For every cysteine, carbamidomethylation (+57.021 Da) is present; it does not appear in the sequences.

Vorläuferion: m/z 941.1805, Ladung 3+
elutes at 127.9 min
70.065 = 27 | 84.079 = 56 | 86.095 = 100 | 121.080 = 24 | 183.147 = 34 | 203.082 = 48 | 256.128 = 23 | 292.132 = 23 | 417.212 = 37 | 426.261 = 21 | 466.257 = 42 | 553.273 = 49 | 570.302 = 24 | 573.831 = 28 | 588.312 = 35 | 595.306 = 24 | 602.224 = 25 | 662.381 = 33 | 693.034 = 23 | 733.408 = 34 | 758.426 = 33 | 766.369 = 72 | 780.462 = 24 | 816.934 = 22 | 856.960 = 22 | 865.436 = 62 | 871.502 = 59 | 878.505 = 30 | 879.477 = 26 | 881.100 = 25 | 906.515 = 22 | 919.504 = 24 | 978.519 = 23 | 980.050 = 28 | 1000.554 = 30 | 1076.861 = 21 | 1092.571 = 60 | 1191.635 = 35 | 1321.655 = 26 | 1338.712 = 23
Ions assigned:
mz,ion
466.257,y4
766.369,y7
865.436,y8
978.519,y9
1092.571,y10
1191.635,y11
1338.712,y12
203.082,b2
417.212,b4
588.312,b5
758.426,b7
871.502,b8
1000.554,b9
1321.655,y12-NH3
570.302,b5-H2O
733.408,b14-H2O++
856.960,b16-NH3++
70.065,imm P
86.095,imm L/I
Peptide candidates:
- AMITK[Carbamyl]GLIEPISSVFVNLVNADFTAK [probable]
Formula: C128H209N31O38S; Precursor mass error: +3.6 ppm; Backbone bonds with an ion: 13 of 25; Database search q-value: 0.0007; Observed mass: 2820.520 Da

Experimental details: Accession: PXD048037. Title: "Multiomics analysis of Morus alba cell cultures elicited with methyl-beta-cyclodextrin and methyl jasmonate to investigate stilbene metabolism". organism=Morus alba. Conditions of this sample: material: suspension culture cells; extract: total protein, phenol extraction, tryptic digest. Digestion was done with trypsin. Tandem mass spectra were obtained on 6550 iFunnel Q-TOF LC/MS by means of CID fragmentation.